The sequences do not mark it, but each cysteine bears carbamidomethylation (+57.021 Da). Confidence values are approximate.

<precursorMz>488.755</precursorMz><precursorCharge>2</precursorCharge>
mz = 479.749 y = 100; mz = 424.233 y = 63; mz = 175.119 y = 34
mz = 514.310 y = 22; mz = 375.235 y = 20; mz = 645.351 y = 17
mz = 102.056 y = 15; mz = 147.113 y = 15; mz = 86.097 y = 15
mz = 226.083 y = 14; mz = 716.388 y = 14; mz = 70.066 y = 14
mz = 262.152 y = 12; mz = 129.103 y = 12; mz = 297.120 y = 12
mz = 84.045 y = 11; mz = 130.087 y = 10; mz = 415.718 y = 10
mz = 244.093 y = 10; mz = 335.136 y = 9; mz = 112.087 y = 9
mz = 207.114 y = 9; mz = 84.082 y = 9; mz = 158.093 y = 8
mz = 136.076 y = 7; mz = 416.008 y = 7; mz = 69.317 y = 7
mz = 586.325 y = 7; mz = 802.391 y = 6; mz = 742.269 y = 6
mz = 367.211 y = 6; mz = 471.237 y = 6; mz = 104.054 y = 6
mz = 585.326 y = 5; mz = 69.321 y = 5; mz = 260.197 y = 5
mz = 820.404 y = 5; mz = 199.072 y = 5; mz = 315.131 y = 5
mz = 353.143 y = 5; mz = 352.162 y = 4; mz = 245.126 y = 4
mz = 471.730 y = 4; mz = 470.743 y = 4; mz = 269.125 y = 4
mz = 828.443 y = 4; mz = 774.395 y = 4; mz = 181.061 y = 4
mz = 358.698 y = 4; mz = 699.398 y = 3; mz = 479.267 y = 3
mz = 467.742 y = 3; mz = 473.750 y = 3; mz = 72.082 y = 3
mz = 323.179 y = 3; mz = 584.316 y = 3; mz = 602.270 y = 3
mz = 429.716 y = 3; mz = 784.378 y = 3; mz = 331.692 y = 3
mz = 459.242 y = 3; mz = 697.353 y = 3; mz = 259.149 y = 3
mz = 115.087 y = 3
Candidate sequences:
* ENAMRLSR, very strong
Mods: none; Elemental formula: C38H69N15O13S; Bonds covered: 6 of 7
Fragment matches:
479.75: prec-H2O 2+
424.23: y7 2+
175.12: y1
514.31: y4-NH3
375.24: y3
645.35: y5-NH3
102.06: a1
86.10: imm L/I
226.08: b2-H2O
716.39: y6-NH3
262.15: y2
297.12: b3-H2O
84.05: imm E-H2O
415.72: y7-NH3 2+
244.09: b2
112.09: imm R-NH3
158.09: y1-NH3
802.39: b7
367.21: y6 2+
104.05: imm M
315.13: b3
245.13: y2-NH3
774.40: a7
358.70: y6-NH3 2+
323.18: y5-NH3 2+
602.27: b5
784.38: b7-H2O
331.69: y5 2+
697.35: b6-H2O

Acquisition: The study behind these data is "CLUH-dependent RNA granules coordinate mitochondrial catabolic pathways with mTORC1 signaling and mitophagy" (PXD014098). The analysed material came from Mus musculus. Experimental condition: material: primary hepatocytes; genotype: liver-specific Cluh knockout. Peptides were produced with trypsin as the protease. Setup: Q Exactive, HCD.